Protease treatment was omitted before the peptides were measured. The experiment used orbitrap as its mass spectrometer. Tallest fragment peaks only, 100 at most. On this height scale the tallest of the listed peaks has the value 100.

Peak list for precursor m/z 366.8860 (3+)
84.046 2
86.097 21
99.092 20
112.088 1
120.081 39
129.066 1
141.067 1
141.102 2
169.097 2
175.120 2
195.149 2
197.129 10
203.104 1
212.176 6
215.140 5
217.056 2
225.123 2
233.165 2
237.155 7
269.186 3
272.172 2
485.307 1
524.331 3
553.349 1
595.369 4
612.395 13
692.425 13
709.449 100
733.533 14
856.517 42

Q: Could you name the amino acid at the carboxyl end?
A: Residue: arginine (R).

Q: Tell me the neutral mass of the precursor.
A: 1097.636 Da [(m/z − 1.00728) × 3].

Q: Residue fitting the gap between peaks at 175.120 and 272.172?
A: The two peaks differ by 97.052; this matches proline (P), residue mass 97.053.

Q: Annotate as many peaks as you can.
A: 84.046 -> immonium E-H2O, 86.097 -> immonium L/I, 112.088 -> immonium R-NH3, 120.081 -> immonium F, 141.102 -> int(PA-CO), 169.097 -> int(PA), 175.120 -> y1, 215.140 -> a2, 225.123 -> b2-H2O, 237.155 -> y6 3+, 272.172 -> y2, 485.307 -> y8 2+, 524.331 -> y4-NH3, 595.369 -> y5-NH3, 612.395 -> y5, 692.425 -> y6-NH3, 709.449 -> y6, 856.517 -> y7

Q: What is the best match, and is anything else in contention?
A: ELFPALRPR
Confidence in the match: near certain, 99%
Other candidates: none close